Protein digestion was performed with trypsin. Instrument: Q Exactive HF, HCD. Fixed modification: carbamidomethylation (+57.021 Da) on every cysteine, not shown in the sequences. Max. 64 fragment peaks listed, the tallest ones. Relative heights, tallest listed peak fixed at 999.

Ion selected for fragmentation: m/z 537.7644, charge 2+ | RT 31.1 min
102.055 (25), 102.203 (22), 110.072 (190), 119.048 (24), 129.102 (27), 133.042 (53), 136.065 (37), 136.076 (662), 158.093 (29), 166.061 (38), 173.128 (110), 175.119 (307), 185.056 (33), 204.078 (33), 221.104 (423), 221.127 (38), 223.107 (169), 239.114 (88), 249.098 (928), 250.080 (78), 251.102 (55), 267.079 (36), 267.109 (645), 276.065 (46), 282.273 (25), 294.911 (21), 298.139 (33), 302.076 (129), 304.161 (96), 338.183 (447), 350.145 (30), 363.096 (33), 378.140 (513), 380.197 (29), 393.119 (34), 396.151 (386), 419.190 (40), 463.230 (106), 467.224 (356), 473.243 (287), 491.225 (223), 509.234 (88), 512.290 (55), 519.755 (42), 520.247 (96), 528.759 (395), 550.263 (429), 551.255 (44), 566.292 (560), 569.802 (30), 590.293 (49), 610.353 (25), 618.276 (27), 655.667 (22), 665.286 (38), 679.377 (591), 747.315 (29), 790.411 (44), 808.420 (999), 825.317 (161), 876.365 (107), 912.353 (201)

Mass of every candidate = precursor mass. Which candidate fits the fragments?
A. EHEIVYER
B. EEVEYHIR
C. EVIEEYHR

The answer is A. Matched fragment ions of the b and y series: 10 for A, 2 for B and 2 for C.

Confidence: secure
Assigned peaks: 175.12 -> y1 | 304.16 -> y2 | 467.22 -> y3 | 566.29 -> y4 | 679.38 -> y5 | 808.42 -> y6 | 473.24 -> y7++ | 267.11 -> b2 | 396.15 -> b3 | 509.23 -> b4 | 158.09 -> y1-NH3 | 790.41 -> y6-H2O | 249.10 -> b2-H2O | 378.14 -> b3-H2O | 491.23 -> b4-H2O | 590.29 -> b5-H2O | 102.06 -> a1 | 239.11 -> a2 | 528.76 -> prec-H2O++ | 110.07 -> immonium H | 136.08 -> immonium Y
Probably mixed in: YSCDPDYR/2 at m/z 538.21, with 251.10 -> b2 | 338.18 -> y2 | 550.26 -> y4 | 665.29 -> y5 | 825.32 -> y6 | 912.35 -> y7